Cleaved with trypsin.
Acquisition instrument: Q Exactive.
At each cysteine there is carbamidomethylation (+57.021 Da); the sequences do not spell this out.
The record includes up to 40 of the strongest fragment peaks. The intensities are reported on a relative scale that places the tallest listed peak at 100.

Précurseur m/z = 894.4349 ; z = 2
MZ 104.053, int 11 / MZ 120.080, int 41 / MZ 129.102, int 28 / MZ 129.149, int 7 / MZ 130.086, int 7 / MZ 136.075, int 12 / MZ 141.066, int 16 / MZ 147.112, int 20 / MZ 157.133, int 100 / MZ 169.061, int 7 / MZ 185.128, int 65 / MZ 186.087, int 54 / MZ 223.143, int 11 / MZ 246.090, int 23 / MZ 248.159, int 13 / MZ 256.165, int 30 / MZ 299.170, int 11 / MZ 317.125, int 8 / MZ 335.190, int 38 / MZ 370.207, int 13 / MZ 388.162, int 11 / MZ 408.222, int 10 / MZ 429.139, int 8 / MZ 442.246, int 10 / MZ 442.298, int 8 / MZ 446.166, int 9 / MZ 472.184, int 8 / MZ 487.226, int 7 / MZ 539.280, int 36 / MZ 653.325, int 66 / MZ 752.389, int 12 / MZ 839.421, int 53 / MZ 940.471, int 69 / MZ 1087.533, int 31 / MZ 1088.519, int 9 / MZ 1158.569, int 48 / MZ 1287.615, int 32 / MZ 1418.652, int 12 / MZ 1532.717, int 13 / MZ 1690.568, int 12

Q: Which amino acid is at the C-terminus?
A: Lysine, written K.

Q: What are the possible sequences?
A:
  AIANMEAFTSVNGFSTK (prob. 0.99)

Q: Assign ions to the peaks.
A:
imm M	104.053
imm F	120.080
y(1)-H2O	129.102
y(1)-NH3	130.086
y(1)	147.112
a(2)	157.133
b(2)	185.128
internal-AN	186.087
internal-NM	246.090
y(2)	248.159
b(3)	256.165
internal-IAN	299.170
internal-ANM	317.125
y(3)	335.190
b(4)	370.207
internal-ANME	446.166
y(5)	539.280
y(6)	653.325
y(7)	752.389
y(8)	839.421
y(9)	940.471
y(10)	1087.533
y(11)	1158.569
y(12)	1287.615
y(13)	1418.652

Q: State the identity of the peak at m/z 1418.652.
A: The peak at m/z 1418.652 is assigned to y(13), which represents the last 13 residues (MEAFTSVNGFSTK), charge 1+.

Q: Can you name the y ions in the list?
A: y1, y2, y3, y5, y6, y7, y8, y9, y10, y11, y12 and y13.

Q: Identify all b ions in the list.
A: b2, b3 and b4.

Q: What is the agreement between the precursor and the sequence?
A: Expected m/z 894.4353; deviation -0.4 ppm.